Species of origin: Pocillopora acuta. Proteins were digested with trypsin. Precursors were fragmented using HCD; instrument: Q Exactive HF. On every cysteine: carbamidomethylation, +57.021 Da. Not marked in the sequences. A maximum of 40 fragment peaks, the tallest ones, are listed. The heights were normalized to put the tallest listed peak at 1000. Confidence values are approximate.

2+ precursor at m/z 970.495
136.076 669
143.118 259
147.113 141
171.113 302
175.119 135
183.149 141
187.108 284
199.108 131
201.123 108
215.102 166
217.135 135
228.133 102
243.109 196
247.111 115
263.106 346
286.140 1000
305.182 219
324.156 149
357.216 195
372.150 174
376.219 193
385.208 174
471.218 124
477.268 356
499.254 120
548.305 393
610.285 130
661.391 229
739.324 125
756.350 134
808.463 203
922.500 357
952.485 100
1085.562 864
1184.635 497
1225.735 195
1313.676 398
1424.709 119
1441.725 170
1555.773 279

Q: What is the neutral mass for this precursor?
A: 1938.975 Da, the result of (m/z minus 1.00728) times 2.

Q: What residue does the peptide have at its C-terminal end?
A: Lysine, written K.

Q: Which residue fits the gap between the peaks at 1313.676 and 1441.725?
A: The match is glutamine (Q): gap 128.049, residue mass 128.059.

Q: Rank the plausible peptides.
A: AVDVNQEVYNFLATASAK
Chance of being right: 0.99

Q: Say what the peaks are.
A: imm Y = 136.076, a(2) = 143.118, y(1) = 147.113, b(2) = 171.113, int. VD-CO = 187.108, y(2)-NH3 = 201.123, int. VD = 215.102, int. NQ = 243.109, b(3) = 286.140, y(3) = 305.182, a(4) = 357.216, int. NQE = 372.150, y(4) = 376.219, b(4) = 385.208, int. VNQE = 471.218, y(5) = 477.268, b(5) = 499.254, y(6) = 548.305, b(6)-NH3 = 610.285, y(7) = 661.391, b(7)-NH3 = 739.324, b(7) = 756.350, y(8) = 808.463, y(9) = 922.500, y(10) = 1085.562, y(11) = 1184.635, y(12) = 1313.676, y(13)-NH3 = 1424.709, y(13) = 1441.725, y(14) = 1555.773

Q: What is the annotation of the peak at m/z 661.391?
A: At m/z 661.391: y(7), corresponding to the last 7 residues (LATASAK), charge 1+.

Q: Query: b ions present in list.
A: b2, b3, b4, b5 and b7.

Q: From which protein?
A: Aconitate hydratase, mitochondrial (pdam_00012716, A0A3M6UMV8, Pocillopora damicornis), residues 144 to 161 (shared; other genes: 1).